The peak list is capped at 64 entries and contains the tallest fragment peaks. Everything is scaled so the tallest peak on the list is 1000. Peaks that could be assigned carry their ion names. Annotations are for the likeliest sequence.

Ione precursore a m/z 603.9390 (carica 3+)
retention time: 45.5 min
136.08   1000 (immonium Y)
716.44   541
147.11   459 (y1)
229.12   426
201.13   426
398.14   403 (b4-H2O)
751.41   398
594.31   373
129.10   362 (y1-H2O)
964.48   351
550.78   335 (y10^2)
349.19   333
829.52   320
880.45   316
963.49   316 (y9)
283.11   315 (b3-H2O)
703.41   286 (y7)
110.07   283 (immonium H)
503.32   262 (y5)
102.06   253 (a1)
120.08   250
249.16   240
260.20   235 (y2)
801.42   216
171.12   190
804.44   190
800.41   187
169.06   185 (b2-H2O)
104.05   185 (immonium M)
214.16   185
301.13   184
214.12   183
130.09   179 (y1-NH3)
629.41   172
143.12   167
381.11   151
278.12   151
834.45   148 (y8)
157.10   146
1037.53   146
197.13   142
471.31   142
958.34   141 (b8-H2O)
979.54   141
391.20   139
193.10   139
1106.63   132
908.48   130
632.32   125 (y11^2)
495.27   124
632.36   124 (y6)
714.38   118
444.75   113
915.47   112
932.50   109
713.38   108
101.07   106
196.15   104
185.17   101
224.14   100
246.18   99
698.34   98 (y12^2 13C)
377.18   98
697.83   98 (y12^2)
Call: EGNDMYHEMAESGVLK - 0.99
Mods: none
Molecular formula: C75H116N20O28S2
Precursor mass error: +13.4 ppm
Share of listed intensity explained: 41%
Cleavages seen: 10 of 15
Measured neutral mass: 1808.795 Da
Another precursor seems to contribute: VGGYLSGNVIVK, charge 2, m/z 603.35; its peaks: b2 157.10, b3 214.12, y2 246.18, b4 377.18, y6 629.41, y7 716.44, y8 829.52, y11 1106.63

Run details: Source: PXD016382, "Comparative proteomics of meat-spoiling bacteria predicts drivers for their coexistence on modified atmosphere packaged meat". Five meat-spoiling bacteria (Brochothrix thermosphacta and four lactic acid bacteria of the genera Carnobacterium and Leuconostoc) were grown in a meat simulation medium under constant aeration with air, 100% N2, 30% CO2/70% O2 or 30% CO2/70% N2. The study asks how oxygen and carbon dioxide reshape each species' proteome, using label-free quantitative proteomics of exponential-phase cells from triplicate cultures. Sample conditions: material: bacterial cells; medium: meat simulation medium; time: exponential growth phase. The protease used was trypsin. Acquired on Q Exactive HF-X with HCD.